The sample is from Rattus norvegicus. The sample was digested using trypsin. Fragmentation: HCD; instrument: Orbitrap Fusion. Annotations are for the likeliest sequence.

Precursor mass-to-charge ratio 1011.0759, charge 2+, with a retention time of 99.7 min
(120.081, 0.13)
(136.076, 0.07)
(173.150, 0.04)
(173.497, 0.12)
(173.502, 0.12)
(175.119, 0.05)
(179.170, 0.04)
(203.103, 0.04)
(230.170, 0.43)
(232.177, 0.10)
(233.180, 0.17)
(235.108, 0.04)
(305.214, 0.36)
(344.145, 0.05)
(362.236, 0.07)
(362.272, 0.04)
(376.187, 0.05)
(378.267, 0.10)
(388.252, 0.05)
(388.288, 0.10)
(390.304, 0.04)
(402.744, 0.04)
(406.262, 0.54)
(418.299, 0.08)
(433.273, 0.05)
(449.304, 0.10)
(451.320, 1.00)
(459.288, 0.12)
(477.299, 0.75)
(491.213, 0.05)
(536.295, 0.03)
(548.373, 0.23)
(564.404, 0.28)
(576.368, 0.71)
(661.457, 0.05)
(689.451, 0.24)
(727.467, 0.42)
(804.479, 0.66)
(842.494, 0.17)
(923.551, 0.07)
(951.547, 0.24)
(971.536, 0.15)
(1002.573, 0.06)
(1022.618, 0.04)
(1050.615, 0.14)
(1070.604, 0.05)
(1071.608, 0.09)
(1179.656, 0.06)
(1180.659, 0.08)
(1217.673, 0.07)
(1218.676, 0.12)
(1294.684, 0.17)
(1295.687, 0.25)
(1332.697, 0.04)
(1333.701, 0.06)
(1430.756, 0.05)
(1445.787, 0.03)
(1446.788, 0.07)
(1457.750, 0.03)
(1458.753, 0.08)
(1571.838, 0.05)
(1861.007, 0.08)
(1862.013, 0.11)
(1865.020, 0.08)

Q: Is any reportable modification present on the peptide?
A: Yes, namely a TMTpro tag on the N-terminus and a TMTpro tag on K12.

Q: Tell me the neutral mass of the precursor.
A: Computed: 2020.137 Da. Method: (m/z − 1.00728) × 2.

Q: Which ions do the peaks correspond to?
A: 451.320 -> y1 +K(tmtpro); 564.404 -> y2 +L; 727.467 -> y3 +Y; 842.494 -> y4 +D; 971.536 -> y5 +E; 1070.604 -> y6 +V; 1217.673 -> y7 +F; 1332.697 -> y8 +D; 1445.787 -> y9 +L; 406.262 -> b1 +(tmtpro)-T; 477.299 -> b2 +A; 576.368 -> b3 +V; 689.451 -> b4 +L; 804.479 -> b5 +D; 951.547 -> b6 +F; 1050.615 -> b7 +V; 1179.656 -> b8 +E; 1294.684 -> b9 +D; 1457.750 -> b10 +Y; 459.288 -> b2-H2O; 378.267 -> a1; 449.304 -> a2; 548.373 -> a3; 661.457 -> a4; 923.551 -> a6; 1022.618 -> a7; 344.145 -> internal-VED; 376.187 -> internal-LDF; 491.213 -> internal-DFVE; 120.081 -> F immonium; 136.076 -> Y immonium; 305.214 -> intact tag; 1180.659 -> b8 M+1; 1295.687 -> b9 M+1; 1333.701 -> y8 M+1

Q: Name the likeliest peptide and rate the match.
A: (tmtpro)-TAVLDFVEDYLK(tmtpro)
Match confidence: 99%

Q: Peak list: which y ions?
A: y1, y2, y3, y4, y5, y6, y7, y8 and y9.

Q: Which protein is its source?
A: Syntaxin-18 (Stx18, Q68FW4), residues 132 to 143.